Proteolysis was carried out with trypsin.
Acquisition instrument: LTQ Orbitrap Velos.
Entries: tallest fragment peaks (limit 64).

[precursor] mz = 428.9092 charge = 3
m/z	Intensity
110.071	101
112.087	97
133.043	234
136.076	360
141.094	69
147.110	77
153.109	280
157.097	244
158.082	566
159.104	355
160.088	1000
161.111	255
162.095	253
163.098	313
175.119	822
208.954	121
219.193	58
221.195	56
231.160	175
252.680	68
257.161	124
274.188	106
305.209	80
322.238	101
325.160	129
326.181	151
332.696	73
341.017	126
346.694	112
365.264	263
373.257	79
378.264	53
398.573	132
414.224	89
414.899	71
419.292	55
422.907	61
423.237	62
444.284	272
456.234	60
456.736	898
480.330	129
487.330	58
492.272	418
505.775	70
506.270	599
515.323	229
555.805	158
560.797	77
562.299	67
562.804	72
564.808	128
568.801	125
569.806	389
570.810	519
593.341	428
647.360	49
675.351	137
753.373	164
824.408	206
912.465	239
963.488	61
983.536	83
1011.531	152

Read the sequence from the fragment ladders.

Charge 3+ and m/z 428.9092 put the neutral mass of the precursor at 1283.706 Da.

y ions, from the C-terminus, starting at water plus a proton (19.018):
y1 175.119: +156.101 = R
y2 274.188: +99.069 = V
y3 373.257: +99.069 = V
y5 593.341: +220.084 = a gap consistent with G + Y
y6 753.373: +160.032 = C(+57.02)
y7 824.408: +71.035 = A
From the end of the y ladder to the whole peptide (MH+): 460.31 = R with the terminal +304.21

With a proton (1.007) as the starting point, the b ladder from the N-terminus reads:
b? 912.465: +911.458 = a stretch of undetermined residues
b? 1011.531: +99.066 = V
Last b ion to MH+ minus water: 255.17 = a gap consistent with R + V

Combined: [iTRAQ8plex]-RAC[Carbamidomethyl]<gap 220.084>VVR. These steps give only the mass of each gap.

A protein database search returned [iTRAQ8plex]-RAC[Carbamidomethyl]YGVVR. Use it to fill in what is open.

The gap of 220.084 is YG, calculated 220.085.
The whole peptide comes to 1283.708 Da, against 1283.706 measured.

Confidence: secure, 99%
Assignments:
- y1, 175.119
- y2, 274.188
- y3, 373.257
- y5, 593.341
- y6, 753.373
- y7, 824.408
- b1++, 231.160
- b3++, 346.694
- b5, 912.465
- b5++, 456.736
- b6, 1011.531
- b6++, 506.270
- b7++, 555.805
- y2-NH3, 257.161
- b2-NH3, 515.323
- b3-NH3, 675.351
- a6, 983.536
- prec-H2O+++, 422.907
- prec-NH3+++, 423.237
- imm. R-NH3, 112.087
- imm. C(cam), 133.043
- imm. Y, 136.076